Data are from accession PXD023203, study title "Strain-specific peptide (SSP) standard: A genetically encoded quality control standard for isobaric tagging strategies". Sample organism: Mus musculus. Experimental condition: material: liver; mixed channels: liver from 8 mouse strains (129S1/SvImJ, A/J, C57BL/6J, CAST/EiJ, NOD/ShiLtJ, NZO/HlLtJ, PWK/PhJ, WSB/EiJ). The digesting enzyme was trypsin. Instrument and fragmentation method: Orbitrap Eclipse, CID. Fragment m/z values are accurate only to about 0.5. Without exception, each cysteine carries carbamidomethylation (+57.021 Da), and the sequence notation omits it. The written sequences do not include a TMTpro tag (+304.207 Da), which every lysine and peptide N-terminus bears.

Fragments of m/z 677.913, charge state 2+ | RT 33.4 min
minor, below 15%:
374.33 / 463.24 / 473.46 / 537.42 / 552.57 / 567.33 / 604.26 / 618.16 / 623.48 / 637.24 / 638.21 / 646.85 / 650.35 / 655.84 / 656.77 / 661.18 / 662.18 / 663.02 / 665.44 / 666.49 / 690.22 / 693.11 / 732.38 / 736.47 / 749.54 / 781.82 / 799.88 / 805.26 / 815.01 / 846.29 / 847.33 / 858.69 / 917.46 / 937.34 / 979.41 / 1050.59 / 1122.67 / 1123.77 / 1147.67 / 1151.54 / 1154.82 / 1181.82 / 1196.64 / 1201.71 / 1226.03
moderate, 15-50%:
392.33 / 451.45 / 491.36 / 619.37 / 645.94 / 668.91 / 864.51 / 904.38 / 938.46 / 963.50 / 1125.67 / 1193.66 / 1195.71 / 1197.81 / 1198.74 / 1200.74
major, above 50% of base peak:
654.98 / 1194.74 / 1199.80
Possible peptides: {"ADLQATK": "85%"}
PTMs: only the fixed ones
Chemical formula: C47[13C]14H105N11[15N]4O18
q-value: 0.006
Neutral mass: 1353.811 Da
Residues the ladder does not order: A1-D2
Fragment ions:
precursor-H2O++: 668.91
y1: 451.45
y5: 864.51
b2: 491.36
b6: 904.38
b4: 732.38
y2: 552.57
y3: 623.48
b2-H2O: 473.46
b3: 604.26
a2: 463.24